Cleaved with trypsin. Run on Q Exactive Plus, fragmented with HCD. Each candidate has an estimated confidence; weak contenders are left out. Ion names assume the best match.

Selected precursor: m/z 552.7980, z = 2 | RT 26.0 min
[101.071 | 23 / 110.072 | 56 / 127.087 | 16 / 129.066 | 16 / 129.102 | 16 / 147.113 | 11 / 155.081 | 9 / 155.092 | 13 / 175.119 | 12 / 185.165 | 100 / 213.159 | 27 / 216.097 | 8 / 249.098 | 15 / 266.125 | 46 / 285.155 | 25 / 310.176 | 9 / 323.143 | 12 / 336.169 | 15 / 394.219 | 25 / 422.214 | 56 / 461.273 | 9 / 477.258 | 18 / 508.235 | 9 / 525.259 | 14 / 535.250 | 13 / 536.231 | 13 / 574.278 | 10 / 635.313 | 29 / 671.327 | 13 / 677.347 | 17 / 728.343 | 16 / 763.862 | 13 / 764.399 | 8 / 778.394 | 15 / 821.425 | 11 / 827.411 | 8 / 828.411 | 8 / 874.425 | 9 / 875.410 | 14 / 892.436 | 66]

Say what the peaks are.
- 147.113: y1 +K
- 461.273: y4 +NLS
- 677.347: y6 +SE
- 778.394: y7 +T
- 892.436: y8 +N
- 213.159: b2 +LV
- 129.102: y1-H2O
- 874.425: y8-H2O
- 875.410: y8-NH3
- 310.176: b3-NH3
- 185.165: a2

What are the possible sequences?
LVNTSENLSK [99%]

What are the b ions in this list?
b2.